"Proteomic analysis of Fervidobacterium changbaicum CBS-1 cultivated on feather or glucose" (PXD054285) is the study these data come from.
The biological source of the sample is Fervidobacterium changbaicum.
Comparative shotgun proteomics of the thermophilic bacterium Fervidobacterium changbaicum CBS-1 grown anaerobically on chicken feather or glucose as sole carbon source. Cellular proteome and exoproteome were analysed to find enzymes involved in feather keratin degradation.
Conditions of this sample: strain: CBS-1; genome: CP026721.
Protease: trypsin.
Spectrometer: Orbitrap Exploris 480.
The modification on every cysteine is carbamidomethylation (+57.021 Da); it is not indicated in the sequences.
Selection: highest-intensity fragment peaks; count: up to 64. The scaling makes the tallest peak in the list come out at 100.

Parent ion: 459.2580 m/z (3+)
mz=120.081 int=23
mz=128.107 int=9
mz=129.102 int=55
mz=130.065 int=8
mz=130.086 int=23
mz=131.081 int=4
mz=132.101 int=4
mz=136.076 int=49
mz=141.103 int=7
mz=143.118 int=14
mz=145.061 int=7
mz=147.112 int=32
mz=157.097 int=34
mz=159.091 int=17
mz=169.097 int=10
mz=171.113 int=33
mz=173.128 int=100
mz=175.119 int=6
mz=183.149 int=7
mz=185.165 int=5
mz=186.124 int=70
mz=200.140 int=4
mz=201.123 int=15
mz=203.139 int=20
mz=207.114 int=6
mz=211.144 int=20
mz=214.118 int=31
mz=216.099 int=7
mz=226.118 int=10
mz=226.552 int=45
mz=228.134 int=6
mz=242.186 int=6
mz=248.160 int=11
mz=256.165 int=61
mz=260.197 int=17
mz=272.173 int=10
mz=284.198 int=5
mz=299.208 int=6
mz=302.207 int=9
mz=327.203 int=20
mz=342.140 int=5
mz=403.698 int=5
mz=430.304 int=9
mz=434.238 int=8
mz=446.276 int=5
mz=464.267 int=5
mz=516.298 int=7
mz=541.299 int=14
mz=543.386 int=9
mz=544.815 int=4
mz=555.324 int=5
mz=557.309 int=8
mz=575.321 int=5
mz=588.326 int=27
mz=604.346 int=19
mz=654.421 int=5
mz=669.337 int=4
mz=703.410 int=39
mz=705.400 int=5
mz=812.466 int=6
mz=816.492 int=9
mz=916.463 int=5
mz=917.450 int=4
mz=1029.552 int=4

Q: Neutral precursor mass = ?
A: Result 1374.752 Da; calc: (m/z − 1.00728) × 3.

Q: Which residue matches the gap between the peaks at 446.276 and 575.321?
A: Here the gap is 129.045, a match for glutamate (E) with its residue mass of 129.043.

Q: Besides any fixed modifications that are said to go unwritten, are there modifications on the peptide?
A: No modifications to list.

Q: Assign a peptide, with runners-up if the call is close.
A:
1. TVSGSQLKEWLK, probability 99%

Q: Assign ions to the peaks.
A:
ion	m/z
a2	173.13
y1-H2O	129.10
y5	703.41
y1	147.11
y10²⁺	588.33
y1-NH3	130.09
y2	260.20
immonium W	159.09
b2	201.12
y6	816.49
y4-H2O	557.31
y8²⁺	516.30
y2-H2O	242.19
y4	575.32
y7-NH3²⁺	464.27
y3	446.28
y9²⁺	544.82

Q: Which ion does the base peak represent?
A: m/z 173.128 is labelled a2, which refers to the first 2 residues (TV), charge 1+, minus CO.